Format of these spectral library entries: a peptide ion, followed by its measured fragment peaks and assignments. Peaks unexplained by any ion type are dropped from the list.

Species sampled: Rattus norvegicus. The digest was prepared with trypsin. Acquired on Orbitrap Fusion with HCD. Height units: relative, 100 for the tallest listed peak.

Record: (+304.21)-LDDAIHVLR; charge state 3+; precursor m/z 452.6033
158.092=8 y1-NH3
175.119=53 y1
185.165=7 int VL-CO
209.140=34 int HV-CO
213.160=4 int VL
237.135=31 int HV
251.150=9 int IH
262.669=49 y4^2
271.176=11 y2-NH3
288.203=27 y2
305.214=14 whole tag
322.187=4 int AIH
350.218=9 int IHV
370.245=4 y3-NH3
387.271=56 y3
390.303=7 a1
418.298=18 b1
507.303=9 y4-NH3
524.330=63 y4
533.325=27 b2
637.414=11 y5
648.352=100 b3
691.394=8 a4
708.451=11 y6
719.389=36 b4
804.478=3 a5
823.478=5 y7
832.473=7 b5
938.505=10 y8
ID confidence: very strong

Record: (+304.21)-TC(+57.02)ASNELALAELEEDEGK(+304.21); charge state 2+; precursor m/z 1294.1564
305.214=63 whole tag
406.262=47 b1
451.320=64 y1
508.341=100 y2
566.293=25 b2
609.335=23 a3
619.373=29 y3-H2O
637.329=36 b3
637.384=62 y3
724.361=32 b4
752.411=30 y4
881.455=23 y5
939.451=28 a6
967.447=88 b6
1010.498=17 y6
1080.531=71 b7
1123.580=35 y7
1151.569=41 b8
1152.569=44 b8 iso1
1264.649=25 b9
1335.691=16 b10
1436.742=15 y10
1437.747=24 y10 iso1
ID confidence: very strong

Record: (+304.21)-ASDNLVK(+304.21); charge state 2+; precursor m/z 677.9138
305.215=62 whole tag
348.257=21 a1
376.252=26 b1
451.320=100 y1
550.389=26 y2
578.311=37 b3
692.354=35 b4
777.443=18 a5
777.517=19 y4
805.439=34 b5
904.506=33 b6
979.575=13 y6
ID confidence: very strong

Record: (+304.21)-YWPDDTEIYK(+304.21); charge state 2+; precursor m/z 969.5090
305.214=50 whole tag
440.283=33 a1
451.320=40 y1
468.278=100 b1
558.204=10 int PDDTE
614.383=38 y2
626.362=22 a2
654.357=45 b2
727.466=17 y3
957.556=11 y5
981.462=12 b5
1211.553=12 b7
1284.662=24 y8
ID confidence: very strong

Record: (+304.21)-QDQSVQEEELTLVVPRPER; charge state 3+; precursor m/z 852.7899
175.119=97 y1
241.082=28 int EE-H2O
258.108=33 int QE
259.092=23 int EE
305.214=19 whole tag
327.688=26 y5^2
387.151=20 int QEE
401.214=47 y3
433.273=40 b1
548.300=56 b2
590.364=34 y10^2
637.342=72 y5-NH3
654.368=41 y5
654.885=24 y11^2
676.359=42 b3
719.407=22 y12^2
736.410=35 y6-NH3
745.380=39 b4-H2O
753.437=28 y6
763.391=72 b4
835.478=31 y7-NH3
862.459=100 b5
948.562=21 y8-NH3
965.589=18 y8
990.518=42 b6
996.525=43 y17-NH3^2
1005.037=65 y17^2
1049.611=30 y9-NH3
1066.636=23 y9
1191.616=25 b18^2
ID confidence: very strong